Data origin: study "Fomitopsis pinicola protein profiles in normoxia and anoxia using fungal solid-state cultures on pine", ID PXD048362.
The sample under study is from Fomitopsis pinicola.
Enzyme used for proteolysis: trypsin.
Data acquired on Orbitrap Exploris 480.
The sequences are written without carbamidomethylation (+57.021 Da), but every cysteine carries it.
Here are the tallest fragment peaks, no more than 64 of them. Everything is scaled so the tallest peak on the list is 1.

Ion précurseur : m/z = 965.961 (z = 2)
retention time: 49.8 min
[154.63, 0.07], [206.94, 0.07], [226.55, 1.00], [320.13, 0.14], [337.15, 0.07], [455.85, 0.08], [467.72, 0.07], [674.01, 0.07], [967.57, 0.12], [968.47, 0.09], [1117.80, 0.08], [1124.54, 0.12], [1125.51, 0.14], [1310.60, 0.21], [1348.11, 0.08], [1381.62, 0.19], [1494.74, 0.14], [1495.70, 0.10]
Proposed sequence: YSSVLAGEGVQDTYSAQR, 60%
Precursor neutral mass: 1929.907 Da
Fragment ions:
320.13  b3-18
1124.54  y10
1310.60  y12
1381.62  y13
1494.74  y14